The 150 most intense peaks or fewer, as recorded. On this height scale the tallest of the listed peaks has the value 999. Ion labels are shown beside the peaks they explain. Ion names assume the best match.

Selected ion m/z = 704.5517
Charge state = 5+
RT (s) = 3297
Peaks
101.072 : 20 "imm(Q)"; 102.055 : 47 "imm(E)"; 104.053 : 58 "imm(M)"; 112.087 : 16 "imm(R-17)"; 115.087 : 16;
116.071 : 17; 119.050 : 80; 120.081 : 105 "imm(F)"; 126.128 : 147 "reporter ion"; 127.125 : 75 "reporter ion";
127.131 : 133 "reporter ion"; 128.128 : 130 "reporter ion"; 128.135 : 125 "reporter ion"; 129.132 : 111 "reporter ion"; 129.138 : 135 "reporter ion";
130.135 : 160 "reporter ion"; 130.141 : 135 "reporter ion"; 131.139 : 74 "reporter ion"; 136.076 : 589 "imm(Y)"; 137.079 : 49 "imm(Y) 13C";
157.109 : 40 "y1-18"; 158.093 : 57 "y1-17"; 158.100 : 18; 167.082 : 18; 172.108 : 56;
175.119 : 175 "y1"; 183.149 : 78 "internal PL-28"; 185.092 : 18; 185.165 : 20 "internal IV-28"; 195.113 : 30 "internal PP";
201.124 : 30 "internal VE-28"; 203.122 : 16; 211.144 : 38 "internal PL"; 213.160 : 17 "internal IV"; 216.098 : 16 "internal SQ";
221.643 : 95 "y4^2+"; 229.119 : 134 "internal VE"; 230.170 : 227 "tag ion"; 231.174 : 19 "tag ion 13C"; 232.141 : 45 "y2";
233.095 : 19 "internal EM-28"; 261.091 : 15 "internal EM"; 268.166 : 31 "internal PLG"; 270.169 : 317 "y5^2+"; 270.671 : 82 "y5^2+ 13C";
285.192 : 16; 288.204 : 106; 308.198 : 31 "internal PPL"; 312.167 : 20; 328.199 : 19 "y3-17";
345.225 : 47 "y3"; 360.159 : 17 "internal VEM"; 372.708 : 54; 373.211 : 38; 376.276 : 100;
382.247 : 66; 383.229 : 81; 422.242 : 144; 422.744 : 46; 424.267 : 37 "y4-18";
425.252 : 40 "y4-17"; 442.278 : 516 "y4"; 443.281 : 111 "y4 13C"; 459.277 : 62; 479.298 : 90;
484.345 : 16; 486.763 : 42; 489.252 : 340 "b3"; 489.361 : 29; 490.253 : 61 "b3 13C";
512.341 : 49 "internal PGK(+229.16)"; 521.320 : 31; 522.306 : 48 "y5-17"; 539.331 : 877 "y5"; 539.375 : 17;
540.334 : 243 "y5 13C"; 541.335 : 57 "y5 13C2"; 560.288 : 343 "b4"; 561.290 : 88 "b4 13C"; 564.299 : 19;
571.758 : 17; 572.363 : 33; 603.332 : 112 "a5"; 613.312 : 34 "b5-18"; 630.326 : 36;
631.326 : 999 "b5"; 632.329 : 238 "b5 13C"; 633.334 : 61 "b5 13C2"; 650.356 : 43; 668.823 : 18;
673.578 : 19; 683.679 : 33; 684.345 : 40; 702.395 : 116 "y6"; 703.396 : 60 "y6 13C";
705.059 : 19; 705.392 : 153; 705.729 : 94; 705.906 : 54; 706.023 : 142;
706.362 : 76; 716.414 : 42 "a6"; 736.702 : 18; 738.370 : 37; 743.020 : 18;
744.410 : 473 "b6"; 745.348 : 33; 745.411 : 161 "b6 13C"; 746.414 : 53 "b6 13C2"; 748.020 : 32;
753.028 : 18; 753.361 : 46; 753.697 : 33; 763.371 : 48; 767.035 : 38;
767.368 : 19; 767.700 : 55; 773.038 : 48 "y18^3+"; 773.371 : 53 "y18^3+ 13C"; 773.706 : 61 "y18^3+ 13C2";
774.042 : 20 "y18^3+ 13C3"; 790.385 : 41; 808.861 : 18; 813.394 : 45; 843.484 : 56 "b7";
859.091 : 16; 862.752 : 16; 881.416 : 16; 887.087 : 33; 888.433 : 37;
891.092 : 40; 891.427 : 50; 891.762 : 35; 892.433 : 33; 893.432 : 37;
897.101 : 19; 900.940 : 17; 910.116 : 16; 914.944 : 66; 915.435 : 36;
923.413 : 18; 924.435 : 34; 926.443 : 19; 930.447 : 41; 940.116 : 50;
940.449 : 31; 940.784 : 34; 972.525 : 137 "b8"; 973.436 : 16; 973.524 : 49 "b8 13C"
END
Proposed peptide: (+229.16)-SGDAAIVEMVPGK(+229.16)PMC(+57.02)VESFSQYPPLGR plus a calcium ion in place of two protons (+37.947 Da), site not determined, 0.40
Measured neutral mass: 3517.722 Da

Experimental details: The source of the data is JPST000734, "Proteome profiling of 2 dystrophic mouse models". This sample is of Mus musculus origin. The sample: strain: C57BL/6 background; material: tibialis anterior muscle; health: mixed: healthy and Duchenne muscular dystrophy models; time: 80 weeks of age; multiplexed genotypes: wild type, mdx, mdx52 (3 mice each); fraction: IEF fraction 59. Digestion enzyme: trypsin. Fragment spectra were generated by HCD and measured on Q Exactive.